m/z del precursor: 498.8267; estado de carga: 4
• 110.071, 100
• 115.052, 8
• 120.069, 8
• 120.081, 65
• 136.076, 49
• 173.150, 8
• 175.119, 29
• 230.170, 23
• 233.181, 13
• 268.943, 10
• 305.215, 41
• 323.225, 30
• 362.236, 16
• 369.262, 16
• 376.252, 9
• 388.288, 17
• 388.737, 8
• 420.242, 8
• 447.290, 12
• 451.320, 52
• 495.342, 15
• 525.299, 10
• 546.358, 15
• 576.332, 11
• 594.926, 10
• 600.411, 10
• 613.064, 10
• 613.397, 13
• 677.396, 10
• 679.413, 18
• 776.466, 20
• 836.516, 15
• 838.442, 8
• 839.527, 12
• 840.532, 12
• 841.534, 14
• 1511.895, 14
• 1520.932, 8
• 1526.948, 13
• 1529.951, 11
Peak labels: cleaved tag (305.22); b1++ (369.26); y4++ (388.74); y1 (451.32); b3-NH3++ (495.34); b5-NH3++ (600.41); y3 (679.41); y4 (776.47)
Match: (+304.21)-K(+304.21)IRPLPPMK(+304.21)
Chance of being right: 99%
Alternatives: none found
PTMs: a TMTpro tag on the N-terminus, a TMTpro tag on K1 and a TMTpro tag on K9
Chemical formula: C74[13C]21H165N17[15N]6O19S
Theoretical neutral mass: 1991.2899 Da
Bonds covered: 4 of 8
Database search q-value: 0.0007
Protein: Large ribosomal subunit protein uL2m (MRPL2, Q5T653)
Location: 285-293
Protein's organism: Homo sapiens
Observed mass: 1991.278 Da
Order not shown by the fragments: I2-L5, P7-M8

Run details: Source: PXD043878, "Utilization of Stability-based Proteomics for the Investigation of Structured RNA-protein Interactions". Organism(s): Homo sapiens. The digesting enzyme was trypsin. Recorded with HCD fragmentation (instrument: Orbitrap Exploris 480).